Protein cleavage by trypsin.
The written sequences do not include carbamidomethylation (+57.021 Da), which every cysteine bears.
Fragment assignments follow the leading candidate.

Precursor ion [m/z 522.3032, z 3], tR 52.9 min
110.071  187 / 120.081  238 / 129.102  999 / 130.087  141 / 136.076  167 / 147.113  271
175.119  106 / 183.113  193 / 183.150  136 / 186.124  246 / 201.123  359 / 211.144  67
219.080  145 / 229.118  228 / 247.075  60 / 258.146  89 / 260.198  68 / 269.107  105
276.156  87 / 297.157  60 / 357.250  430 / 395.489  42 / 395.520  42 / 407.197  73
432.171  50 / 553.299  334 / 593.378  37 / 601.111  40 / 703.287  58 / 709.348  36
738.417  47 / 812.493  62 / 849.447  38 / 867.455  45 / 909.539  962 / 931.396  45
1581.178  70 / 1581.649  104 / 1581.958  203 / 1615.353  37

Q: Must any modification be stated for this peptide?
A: No, there is none to report.

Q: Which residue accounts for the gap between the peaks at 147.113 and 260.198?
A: The gap equals 113.085 and corresponds to leucine or isoleucine (L/I), which has a residue mass of 113.084.

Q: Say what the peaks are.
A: y1 = 147.113; y2 = 260.198; y3 = 357.250; y8 = 812.493; y9 = 909.539; b2 = 229.118; b9 = 867.455; y1-H2O = 129.102; y1-NH3 = 130.087; b9-H2O = 849.447; a2 = 201.123; internal PGGLLD = 553.299

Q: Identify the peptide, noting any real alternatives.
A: LDIEGKPGGLLDPIK
Confidence in the match: 99%
Lower-ranked matches: none

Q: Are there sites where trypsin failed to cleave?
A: Zero.

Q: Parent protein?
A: Cytochrome c oxidase polypeptide VIIc (A0A3Q0KU78), residues 33 to 47.

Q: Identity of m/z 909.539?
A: m/z 909.539 = y9; the last 9 residues (PGGLLDPIK), charge 1+.